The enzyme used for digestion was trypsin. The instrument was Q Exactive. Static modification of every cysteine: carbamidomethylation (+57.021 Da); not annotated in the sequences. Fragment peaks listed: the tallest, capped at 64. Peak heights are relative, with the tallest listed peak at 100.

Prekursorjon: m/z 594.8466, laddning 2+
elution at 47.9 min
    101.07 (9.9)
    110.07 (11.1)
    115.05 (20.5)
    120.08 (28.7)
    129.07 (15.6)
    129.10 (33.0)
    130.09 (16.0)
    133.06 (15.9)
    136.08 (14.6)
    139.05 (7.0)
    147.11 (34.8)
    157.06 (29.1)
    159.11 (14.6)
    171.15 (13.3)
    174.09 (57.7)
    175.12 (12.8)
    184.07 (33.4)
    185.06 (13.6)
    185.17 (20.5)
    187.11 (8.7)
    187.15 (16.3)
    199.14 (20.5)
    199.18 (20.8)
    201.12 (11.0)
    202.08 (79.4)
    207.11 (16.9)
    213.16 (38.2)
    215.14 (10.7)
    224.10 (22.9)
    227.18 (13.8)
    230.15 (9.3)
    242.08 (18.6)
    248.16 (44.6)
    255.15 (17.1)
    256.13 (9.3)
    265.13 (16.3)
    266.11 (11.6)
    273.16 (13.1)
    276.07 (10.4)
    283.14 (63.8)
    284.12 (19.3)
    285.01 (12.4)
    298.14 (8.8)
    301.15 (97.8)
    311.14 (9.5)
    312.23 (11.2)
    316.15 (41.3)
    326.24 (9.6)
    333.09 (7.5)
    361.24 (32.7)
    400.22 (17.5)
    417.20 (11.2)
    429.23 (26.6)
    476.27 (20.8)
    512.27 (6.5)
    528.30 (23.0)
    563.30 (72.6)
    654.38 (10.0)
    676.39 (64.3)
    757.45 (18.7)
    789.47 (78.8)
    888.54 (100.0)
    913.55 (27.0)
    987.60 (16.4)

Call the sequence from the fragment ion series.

The uncharged mass of the precursor at m/z 594.8466 (2+) is 1187.679 Da.

The y ions, taken from the C-terminus, build up from water plus a proton (19.018):
y1 147.11: +128.09 = K
y2 248.16: +101.05 = T
y3 361.24: +113.08 = L/I
y4 476.27: +115.03 = D
y5 563.30: +87.03 = S
y6 676.39: +113.09 = L/I
y7 789.47: +113.08 = L/I
y8 888.54: +99.07 = V
y9 987.60: +99.06 = V
The gap from the last y ion to the whole peptide (MH+) is 201.09, which corresponds to a gap that could be N + S

The b ladder begins at 1.007 (a proton) and is read from the N-terminus:
b2 202.08: +201.07 = a gap that could be N + S
b3 301.15: +99.07 = V
b4 400.22: +99.07 = V

Sequence with mass gaps: [gap 201.07]VVLLSDLTK. Read L as L or I.

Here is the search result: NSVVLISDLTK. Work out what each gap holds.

201.07: NS, 201.075 by calculation
The peptide's calculated mass is 1187.676 Da.

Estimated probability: 99%
Annotated peaks: 129.10 y1-H2O | 130.09 y1-NH3 | 147.11 y1 | 159.11 internal SV-CO | 171.15 internal VV-CO | 174.09 a2 | 184.07 b2-H2O | 185.06 b2-NH3 | 185.17 internal VL-CO | 187.11 internal SV | 187.15 internal LT-CO | 199.14 internal VV | 199.18 internal LI-CO | 201.12 internal IS | 202.08 b2 | 213.16 internal VL | 215.14 internal LT | 227.18 internal LI | 230.15 y2-H2O | 248.16 y2 | 273.16 a3 | 283.14 b3-H2O | 284.12 b3-NH3 | 298.14 internal ISD-H2O | 301.15 b3 | 312.23 internal VVL | 316.15 internal ISD | 326.24 internal VLI | 361.24 y3 | 400.22 b4 | 417.20 internal SDLT | 429.23 internal LISD | 476.27 y4 | 563.30 y5 | 676.39 y6 | 789.47 y7 | 888.54 y8 | 987.60 y9